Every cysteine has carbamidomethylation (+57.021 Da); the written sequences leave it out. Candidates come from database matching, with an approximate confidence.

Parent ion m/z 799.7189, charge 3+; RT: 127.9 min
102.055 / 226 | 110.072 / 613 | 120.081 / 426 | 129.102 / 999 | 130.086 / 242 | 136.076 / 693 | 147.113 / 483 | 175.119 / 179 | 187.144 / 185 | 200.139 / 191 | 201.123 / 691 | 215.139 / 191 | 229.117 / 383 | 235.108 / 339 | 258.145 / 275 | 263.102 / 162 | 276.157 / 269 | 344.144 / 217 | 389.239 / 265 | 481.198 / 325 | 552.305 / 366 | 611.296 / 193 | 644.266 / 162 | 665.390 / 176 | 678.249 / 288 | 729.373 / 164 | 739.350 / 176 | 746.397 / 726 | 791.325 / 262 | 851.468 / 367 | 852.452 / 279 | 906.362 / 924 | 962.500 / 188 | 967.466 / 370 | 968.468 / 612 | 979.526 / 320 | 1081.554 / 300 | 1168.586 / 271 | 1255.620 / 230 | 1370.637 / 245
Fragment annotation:
- y1, 147.113
- y2, 276.157
- y3, 389.239
- y4, 552.305
- y5, 665.390
- y6, 851.468
- y7, 979.526
- y12++, 746.397
- b2, 263.102
- b5, 678.249
- b6, 791.325
- b7, 906.362
- y1-H2O, 129.102
- y1-NH3, 130.086
- y2-H2O, 258.145
- y7-NH3, 962.500
- a2, 235.108
- int. AK, 200.139
- int. DL-CO, 201.123
- int. DL, 229.117
- int. DLD, 344.144
- E immonium, 102.055
- H immonium, 110.072
- F immonium, 120.081
- Y immonium, 136.076
Call: DFYHDLDPSEAKQWLYLEK
How sure: 0.99
PTMs: none | Theoretical neutral mass: 2396.1325 Da | Error: +1.0 ppm | Share of listed intensity explained: 72% | Cleavages seen: 11 of 18 | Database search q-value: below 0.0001 | Measured neutral mass: 2396.135 Da

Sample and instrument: organism=Mus musculus. Sample conditions: genotype: wild type; material: forebrain; extract: integral membrane fraction (carbonate-extracted); time: adult. Protease used: trypsin.